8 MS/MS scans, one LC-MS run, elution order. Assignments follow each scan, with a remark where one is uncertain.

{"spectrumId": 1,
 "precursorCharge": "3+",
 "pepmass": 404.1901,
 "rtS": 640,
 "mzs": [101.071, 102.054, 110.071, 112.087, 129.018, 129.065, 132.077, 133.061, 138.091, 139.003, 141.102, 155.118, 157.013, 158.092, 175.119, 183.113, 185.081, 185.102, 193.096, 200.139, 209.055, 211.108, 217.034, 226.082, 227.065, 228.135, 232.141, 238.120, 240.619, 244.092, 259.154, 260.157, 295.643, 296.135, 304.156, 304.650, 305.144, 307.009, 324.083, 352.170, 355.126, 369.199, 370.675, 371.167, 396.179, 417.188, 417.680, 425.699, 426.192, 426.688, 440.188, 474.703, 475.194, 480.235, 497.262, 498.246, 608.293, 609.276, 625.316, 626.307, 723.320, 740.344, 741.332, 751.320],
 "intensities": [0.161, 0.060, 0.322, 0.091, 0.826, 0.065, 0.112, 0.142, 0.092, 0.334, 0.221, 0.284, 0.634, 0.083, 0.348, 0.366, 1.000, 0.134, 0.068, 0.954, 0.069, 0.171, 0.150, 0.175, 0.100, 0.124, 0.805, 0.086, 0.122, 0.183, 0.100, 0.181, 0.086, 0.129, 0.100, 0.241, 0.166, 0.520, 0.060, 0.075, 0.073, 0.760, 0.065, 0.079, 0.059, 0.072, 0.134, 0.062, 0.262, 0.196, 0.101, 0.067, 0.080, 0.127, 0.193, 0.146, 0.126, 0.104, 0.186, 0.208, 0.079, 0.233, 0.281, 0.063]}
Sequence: NLN(+0.98)QDQQHGR - 50%; or NLNQ(+0.98)DQQHGR - 35%; or NLNQDQ(+0.98)QHGR - 10%; or NLNQDQQ(+0.98)HGR - 5%
Protein match: Semenogelin-1 (SEMG1, P04279)
Species: Homo sapiens
Assignments (top candidate): 175.119 (y1) | 232.141 (y2) | 369.199 (y3) | 185.102 (y3++) | 497.262 (y4) | 625.316 (y5) | 740.344 (y6) | 370.675 (y6++) | 228.135 (b2) | 158.092 (y1-NH3) | 352.170 (y3-NH3) | 480.235 (y4-NH3) | 240.619 (y4-NH3++) | 608.293 (y5-NH3) | 304.650 (y5-NH3++) | 723.320 (y6-NH3) | 425.699 (y7-H2O++) | 426.192 (y7-NH3++) | 211.108 (b2-NH3) | 200.139 (a2) | 101.071 (Imm-Q) | 110.071 (Imm-H) | 112.087 (Imm-R-NH3)

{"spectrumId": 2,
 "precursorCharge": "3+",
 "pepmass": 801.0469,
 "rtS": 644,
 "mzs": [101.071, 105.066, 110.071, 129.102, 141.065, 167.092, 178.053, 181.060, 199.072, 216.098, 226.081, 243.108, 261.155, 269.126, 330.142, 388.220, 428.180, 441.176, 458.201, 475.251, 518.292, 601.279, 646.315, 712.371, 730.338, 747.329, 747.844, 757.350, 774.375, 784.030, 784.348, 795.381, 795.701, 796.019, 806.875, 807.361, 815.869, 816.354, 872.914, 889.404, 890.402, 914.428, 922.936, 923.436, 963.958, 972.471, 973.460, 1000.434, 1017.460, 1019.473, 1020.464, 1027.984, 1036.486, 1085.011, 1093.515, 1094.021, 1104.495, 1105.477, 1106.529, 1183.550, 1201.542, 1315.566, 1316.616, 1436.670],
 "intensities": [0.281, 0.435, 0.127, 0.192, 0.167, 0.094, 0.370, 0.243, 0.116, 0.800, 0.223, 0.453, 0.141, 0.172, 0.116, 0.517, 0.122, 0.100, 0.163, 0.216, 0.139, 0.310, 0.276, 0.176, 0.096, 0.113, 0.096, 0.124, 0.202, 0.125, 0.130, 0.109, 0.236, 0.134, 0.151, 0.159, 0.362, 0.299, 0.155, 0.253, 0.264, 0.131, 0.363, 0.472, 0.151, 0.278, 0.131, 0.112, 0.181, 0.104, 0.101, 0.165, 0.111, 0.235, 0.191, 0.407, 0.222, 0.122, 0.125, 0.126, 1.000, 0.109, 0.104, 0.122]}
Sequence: SQNQVTIH(+57.02)SQDQEHGHKENK - 55%; or SQNQVTIHSQD(+57.02)QEHGHKENK - 10%; or another sequence or form - 35%
Assignments (top candidate): 261.155 (y2) | 518.292 (y4) | 712.371 (y6) | 1106.529 (y9) | 1436.670 (y12) | 815.869 (y13++) | 922.936 (y15++) | 972.471 (y16++) | 1036.486 (y17++) | 1093.515 (y18++) | 216.098 (b2) | 330.142 (b3) | 458.201 (b4) | 129.102 (y1-H2O) | 806.875 (y13-H2O++) | 807.361 (y13-NH3++) | 914.428 (y15-NH3++) | 963.958 (y16-NH3++) | 1027.984 (y17-NH3++) | 1085.011 (y18-NH3++) | 199.072 (b2-NH3) | 441.176 (b4-NH3) | 795.381 (prec-NH3+++) | 101.071 (Imm-Q) | 110.071 (Imm-H) | 923.436 (y15++ 13C) | 1094.021 (y18++ 13C)

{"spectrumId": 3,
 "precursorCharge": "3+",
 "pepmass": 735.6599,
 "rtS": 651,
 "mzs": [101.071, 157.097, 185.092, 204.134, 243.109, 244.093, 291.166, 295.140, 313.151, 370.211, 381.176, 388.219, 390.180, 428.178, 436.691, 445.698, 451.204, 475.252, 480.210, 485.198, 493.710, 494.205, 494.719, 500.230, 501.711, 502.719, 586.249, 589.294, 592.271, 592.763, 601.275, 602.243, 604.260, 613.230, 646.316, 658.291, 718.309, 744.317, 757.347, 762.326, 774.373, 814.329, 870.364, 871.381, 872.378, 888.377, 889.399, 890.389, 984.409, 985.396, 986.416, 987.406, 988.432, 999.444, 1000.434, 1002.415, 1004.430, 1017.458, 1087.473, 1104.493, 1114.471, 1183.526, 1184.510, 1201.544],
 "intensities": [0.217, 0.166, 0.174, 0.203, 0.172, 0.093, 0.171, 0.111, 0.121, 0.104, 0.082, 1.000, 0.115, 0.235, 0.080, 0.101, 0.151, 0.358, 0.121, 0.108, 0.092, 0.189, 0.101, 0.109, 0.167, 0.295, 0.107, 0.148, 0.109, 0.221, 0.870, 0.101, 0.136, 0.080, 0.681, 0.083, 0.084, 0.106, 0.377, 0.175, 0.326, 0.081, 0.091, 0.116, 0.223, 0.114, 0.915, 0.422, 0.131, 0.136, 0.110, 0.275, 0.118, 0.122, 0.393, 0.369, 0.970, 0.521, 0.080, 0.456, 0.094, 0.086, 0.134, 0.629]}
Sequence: GGQAHH(+15.99)GTQNPSQDQGNSPSGK - 80%; or GGQAH(+15.99)HGTQNPSQDQGNSPSGK - 10%
Protein match: Semenogelin-2 (SEMG2, Q02383)
Species: Homo sapiens
Assignments (top candidate): 204.134 (y2) | 291.166 (y3) | 388.219 (y4) | 475.252 (y5) | 589.294 (y6) | 646.316 (y7) | 774.373 (y8) | 889.399 (y9) | 1017.458 (y10) | 1104.493 (y11) | 1201.544 (y12) | 601.275 (y12++) | 658.291 (y13++) | 243.109 (b3) | 451.204 (b5) | 604.260 (b6) | 762.326 (b8) | 890.389 (b9) | 445.698 (b9++) | 1004.430 (b10) | 502.719 (b10++) | 370.211 (y4-H2O) | 757.347 (y8-NH3) | 999.444 (y10-H2O) | 1000.434 (y10-NH3) | 500.230 (y10-H2O++) | 1087.473 (y11-NH3) | 1183.526 (y12-H2O) | 1184.510 (y12-NH3) | 592.271 (y12-H2O++) | 592.763 (y12-NH3++) | 586.249 (b6-H2O) | 744.317 (b8-H2O) | 872.378 (b9-H2O) | 436.691 (b9-H2O++) | 986.416 (b10-H2O) | 987.406 (b10-NH3) | 493.710 (b10-H2O++) | 494.205 (b10-NH3++) | 157.097 (int PS-CO) | 185.092 (int PS) | 244.093 (int QD) | 295.140 (int PSQ-H2O) | 313.151 (int PSQ) | 428.178 (int PSQD) | 101.071 (Imm-Q)

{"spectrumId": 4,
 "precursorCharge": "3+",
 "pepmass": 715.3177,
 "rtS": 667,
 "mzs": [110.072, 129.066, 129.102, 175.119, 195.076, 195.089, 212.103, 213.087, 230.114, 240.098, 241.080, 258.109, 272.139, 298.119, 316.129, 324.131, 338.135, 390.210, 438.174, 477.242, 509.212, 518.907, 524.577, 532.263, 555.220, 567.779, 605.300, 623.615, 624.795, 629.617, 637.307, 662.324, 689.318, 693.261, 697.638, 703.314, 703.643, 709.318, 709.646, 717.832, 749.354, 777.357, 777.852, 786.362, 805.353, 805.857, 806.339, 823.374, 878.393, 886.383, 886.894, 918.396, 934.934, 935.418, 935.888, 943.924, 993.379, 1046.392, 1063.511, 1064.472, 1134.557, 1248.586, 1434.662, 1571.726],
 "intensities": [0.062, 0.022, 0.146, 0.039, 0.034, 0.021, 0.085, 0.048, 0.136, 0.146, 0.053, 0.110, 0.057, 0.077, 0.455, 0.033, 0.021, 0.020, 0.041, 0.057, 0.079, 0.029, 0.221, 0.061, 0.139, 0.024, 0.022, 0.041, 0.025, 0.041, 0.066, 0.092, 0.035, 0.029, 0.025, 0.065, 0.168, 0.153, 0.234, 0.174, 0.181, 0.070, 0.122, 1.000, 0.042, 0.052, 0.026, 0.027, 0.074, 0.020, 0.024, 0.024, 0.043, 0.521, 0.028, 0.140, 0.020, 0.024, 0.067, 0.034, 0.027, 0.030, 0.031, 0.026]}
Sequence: QEPW(+31.99)HGENAKGESGQSTNR - 90%
Modifications: dioxidation on W4
Bonds covered: 15 of 18
Protein match: Semenogelin-1 (SEMG1, P04279)
Species: Homo sapiens
Assignments: 175.119 (y1) | 390.210 (y3) | 477.242 (y4) | 605.300 (y5) | 662.324 (y6) | 749.354 (y7) | 878.393 (y8) | 935.418 (y9) | 1063.511 (y10) | 532.263 (y10++) | 1134.557 (y11) | 567.779 (y11++) | 1248.586 (y12) | 624.795 (y12++) | 689.318 (y13++) | 1434.662 (y14) | 717.832 (y14++) | 1571.726 (y15) | 786.362 (y15++) | 943.924 (y17++) | 629.617 (y17+++) | 258.109 (b2) | 272.139 (y2-NH3) | 918.396 (y9-NH3) | 777.357 (y15-H2O++) | 777.852 (y15-NH3++) | 240.098 (b2-H2O) | 241.080 (b2-NH3) | 338.135 (b3-NH3) | 555.220 (b4-H2O) | 693.261 (b5-NH3) | 993.379 (b8-NH3) | 230.114 (a2) | 709.318 (prec-H2O+++) | 709.646 (prec-NH3+++) | 195.089 (int HG) | 316.129 (int PW(+31.99)) | 324.131 (int HGE) | 438.174 (int HGEN) | 110.072 (Imm-H)

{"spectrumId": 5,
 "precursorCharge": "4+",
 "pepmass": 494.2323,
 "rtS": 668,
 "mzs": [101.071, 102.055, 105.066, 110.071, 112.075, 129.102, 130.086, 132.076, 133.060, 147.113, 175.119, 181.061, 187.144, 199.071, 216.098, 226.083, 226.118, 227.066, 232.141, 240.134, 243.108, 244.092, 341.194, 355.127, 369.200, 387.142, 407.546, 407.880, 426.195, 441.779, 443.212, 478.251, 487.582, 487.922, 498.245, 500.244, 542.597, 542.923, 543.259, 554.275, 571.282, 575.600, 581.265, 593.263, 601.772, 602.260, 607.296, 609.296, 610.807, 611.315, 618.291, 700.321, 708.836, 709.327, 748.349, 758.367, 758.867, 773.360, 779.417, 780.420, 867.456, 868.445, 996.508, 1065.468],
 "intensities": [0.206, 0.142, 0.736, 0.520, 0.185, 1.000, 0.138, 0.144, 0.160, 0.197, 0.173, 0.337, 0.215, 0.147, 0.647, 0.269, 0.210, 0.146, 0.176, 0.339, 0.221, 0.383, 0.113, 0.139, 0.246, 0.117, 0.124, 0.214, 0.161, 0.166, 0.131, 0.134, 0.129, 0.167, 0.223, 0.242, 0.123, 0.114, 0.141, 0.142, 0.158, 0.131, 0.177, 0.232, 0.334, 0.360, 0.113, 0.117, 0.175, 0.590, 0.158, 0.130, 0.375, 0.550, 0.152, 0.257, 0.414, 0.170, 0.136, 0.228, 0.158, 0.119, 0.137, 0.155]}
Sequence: SQN(+0.98)QVTIHSQDQEHGHK - 45%; or SQNQ(+0.98)VTIHSQDQEHGHK - 30%; or SQNQVTIHSQ(+0.98)DQEHGHK - 10%; or SQNQVTIHSQDQ(+0.98)EHGHK - 5%
Protein match: Semenogelin-2 (SEMG2, Q02383)
Species: Homo sapiens
Assignments (top candidate): 147.113 (y1) | 341.194 (y3) | 478.251 (y4) | 607.296 (y5) | 1065.468 (y9) | 601.772 (y10++) | 708.836 (y12++) | 758.367 (y13++) | 216.098 (b2) | 129.102 (y1-H2O) | 130.086 (y1-NH3) | 593.263 (y10-NH3++) | 700.321 (y12-NH3++) | 199.071 (b2-NH3) | 101.071 (Imm-Q) | 102.055 (Imm-E) | 110.071 (Imm-H) | 758.867 (y13++ 13C)

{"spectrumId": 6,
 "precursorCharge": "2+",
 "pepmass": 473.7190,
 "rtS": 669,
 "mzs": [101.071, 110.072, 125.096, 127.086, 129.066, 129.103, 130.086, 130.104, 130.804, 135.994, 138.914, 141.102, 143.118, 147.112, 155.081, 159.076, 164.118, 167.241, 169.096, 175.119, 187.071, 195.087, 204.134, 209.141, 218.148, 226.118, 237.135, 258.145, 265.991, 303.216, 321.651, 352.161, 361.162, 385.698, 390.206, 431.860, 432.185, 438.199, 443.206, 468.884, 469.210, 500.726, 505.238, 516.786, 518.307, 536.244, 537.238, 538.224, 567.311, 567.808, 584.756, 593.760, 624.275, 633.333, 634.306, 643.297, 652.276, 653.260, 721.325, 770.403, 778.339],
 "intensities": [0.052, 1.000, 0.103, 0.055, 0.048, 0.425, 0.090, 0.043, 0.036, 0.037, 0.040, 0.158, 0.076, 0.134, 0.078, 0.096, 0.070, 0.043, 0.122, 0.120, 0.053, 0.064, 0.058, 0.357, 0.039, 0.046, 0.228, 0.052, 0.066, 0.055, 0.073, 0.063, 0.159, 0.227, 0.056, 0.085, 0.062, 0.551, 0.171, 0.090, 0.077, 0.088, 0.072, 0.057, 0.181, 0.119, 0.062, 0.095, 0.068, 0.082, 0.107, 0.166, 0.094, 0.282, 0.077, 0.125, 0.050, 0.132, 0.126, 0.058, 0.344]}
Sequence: APGPSTC(+57.02)Q(+0.98)K - 95%
Modifications: carbamidomethylation on C7 and deamidation on Q8
Bonds covered: 6 of 8
Protein match: A-kinase anchor protein 4 (AKAP4, Q5JQC9)
Species: Homo sapiens
Assignments: 147.112 (y1) | 537.238 (y4) | 624.275 (y5) | 721.325 (y6) | 361.162 (y6++) | 778.339 (y7) | 438.199 (y8++) | 169.096 (b2) | 226.118 (b3) | 129.103 (y1-H2O) | 130.086 (y1-NH3) | 258.145 (y2-H2O) | 352.161 (y6-H2O++) | 653.260 (b7-H2O) | 141.102 (a2)

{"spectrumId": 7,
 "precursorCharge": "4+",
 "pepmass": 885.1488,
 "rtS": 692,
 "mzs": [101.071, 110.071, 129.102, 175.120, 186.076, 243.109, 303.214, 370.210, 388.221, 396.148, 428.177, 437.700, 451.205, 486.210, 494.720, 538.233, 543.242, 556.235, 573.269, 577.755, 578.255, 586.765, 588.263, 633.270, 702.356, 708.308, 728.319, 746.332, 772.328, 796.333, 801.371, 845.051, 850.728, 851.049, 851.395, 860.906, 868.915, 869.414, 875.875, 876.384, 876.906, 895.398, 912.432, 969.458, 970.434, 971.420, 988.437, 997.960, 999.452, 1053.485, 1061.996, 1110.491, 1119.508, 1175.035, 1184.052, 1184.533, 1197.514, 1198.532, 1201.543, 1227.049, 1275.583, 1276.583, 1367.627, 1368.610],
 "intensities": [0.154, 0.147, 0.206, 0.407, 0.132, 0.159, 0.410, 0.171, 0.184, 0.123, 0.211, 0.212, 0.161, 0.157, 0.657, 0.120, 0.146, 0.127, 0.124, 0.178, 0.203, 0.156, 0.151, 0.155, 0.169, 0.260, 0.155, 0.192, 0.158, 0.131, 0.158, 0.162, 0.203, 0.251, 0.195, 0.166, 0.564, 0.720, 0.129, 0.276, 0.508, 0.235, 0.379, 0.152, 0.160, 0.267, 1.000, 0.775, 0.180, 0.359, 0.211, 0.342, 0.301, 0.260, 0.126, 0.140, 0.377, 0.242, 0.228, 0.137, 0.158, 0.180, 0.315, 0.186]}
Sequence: GGQAHHGTQNPSQDQGNSPSGKGLSSQC(+57.02)SN(+0.98)TEKR - 85%; or another sequence or form - 15%
Modifications: carbamidomethylation on C28 and deamidation on N30
Bonds covered: 20 of 33
Protein match: Semenogelin-2 (SEMG2, Q02383)
Species: Homo sapiens
Assignments: 175.120 (y1) | 303.214 (y2) | 895.398 (y7) | 1110.491 (y9) | 1197.514 (y10) | 1367.627 (y12) | 868.915 (y16++) | 912.432 (y17++) | 969.458 (y18++) | 997.960 (y19++) | 1061.996 (y20++) | 1119.508 (y21++) | 1227.049 (y23++) | 1275.583 (y24++) | 850.728 (y24+++) | 243.109 (b3) | 451.205 (b5) | 588.263 (b6) | 746.332 (b8) | 437.700 (b9++) | 988.437 (b10) | 494.720 (b10++) | 543.242 (b11++) | 586.765 (b12++) | 708.308 (b14++) | 772.328 (b15++) | 1053.485 (y20-NH3++) | 1175.035 (y22-NH3++) | 728.319 (b8-H2O) | 970.434 (b10-H2O) | 971.420 (b10-NH3) | 486.210 (b10-NH3++) | 577.755 (b12-H2O++) | 578.255 (b12-NH3++) | 370.210 (int PSGK) | 428.177 (int PSQD) | 556.235 (int PSQDQ) | 101.071 (Imm-Q) | 110.071 (Imm-H) | 869.414 (y16++ 13C)

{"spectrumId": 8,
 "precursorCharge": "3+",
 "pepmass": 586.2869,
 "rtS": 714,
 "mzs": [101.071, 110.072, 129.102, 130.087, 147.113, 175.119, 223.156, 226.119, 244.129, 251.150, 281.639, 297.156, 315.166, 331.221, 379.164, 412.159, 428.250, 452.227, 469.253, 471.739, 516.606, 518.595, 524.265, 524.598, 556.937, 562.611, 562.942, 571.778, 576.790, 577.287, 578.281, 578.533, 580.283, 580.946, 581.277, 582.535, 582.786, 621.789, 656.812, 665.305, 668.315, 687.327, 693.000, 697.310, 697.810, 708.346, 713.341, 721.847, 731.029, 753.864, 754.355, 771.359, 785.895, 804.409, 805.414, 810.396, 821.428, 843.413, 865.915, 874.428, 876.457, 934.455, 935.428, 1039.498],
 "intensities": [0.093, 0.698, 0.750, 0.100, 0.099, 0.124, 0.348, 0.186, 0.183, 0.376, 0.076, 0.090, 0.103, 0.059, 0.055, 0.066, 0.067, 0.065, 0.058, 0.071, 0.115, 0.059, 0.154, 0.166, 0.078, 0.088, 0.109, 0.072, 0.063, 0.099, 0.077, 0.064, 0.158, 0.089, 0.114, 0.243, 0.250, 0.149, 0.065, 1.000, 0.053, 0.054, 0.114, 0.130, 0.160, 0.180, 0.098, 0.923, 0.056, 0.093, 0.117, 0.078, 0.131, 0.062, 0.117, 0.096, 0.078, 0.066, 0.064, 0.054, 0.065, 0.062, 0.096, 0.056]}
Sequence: AN(+0.98)KISYQSSSTEERR - 98%
Modifications: deamidation on N2
Bonds covered: 7 of 14
Protein match: Semenogelin-1 (SEMG1, P04279)
Species: Homo sapiens
Assignments: 175.119 (y1) | 331.221 (y2) | 621.789 (y10++) | 665.305 (y11++) | 721.847 (y12++) | 785.895 (y13++) | 524.265 (y13+++) | 843.413 (y14++) | 562.611 (y14+++) | 315.166 (b3) | 428.250 (b4) | 713.341 (y12-NH3++) | 297.156 (b3-H2O) | 580.283 (prec-H2O+++) | 379.164 (int SYQ) | 101.071 (Imm-Q) | 524.598 (y13+++ 13C) | 562.942 (y14+++ 13C)

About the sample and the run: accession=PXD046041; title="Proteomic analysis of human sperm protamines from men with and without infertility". The sample analysed here came from Homo sapiens. Hypotonic sperm lysis, reduction/alkylation, HCl acid extraction and TCA precipitation of protamines; SDS-PAGE protamine 1/2 bands digested with trypsin, chymotrypsin or elastase; nanoLC C18 30 min gradient, Orbitrap Fusion Lumos data-dependent MS/MS. The sample was digested using trypsin. The experiment used Orbitrap Fusion Lumos as its mass spectrometer.